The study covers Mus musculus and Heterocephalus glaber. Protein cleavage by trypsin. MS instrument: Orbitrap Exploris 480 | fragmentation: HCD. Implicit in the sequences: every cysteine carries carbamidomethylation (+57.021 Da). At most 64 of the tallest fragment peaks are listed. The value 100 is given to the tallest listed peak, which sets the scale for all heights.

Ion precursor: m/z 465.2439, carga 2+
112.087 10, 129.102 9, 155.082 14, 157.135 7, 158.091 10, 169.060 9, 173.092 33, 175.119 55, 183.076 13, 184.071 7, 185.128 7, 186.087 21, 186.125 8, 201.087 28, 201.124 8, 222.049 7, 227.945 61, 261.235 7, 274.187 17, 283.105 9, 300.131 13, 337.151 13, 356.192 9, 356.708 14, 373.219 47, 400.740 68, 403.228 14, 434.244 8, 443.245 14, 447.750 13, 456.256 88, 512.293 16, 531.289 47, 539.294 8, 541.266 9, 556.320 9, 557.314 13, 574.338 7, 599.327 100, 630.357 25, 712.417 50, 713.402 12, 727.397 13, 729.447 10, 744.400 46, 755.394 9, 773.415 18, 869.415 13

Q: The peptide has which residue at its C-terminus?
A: Arginine (R)

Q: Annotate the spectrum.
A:
m/z 175.119: y1 +R
m/z 274.187: y2 +V
m/z 403.228: y3 +E
m/z 531.289: y4 +Q
m/z 630.357: y5 +V
m/z 744.400: y6 +N
m/z 186.087: b2 +AN
m/z 300.131: b3 +N
m/z 169.060: b2-NH3
m/z 283.105: b3-NH3
m/z 158.091: a2
m/z 112.087: Imm-R-NH3

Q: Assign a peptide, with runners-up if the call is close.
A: ANNVQEVR
Estimated confidence: 99%

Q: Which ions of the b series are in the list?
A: b2 and b3.

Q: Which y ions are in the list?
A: y1, y2, y3, y4, y5 and y6.

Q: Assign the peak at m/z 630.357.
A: The identity of the m/z 630.357 peak is y5: the last 5 residues (VQEVR), charge 1+.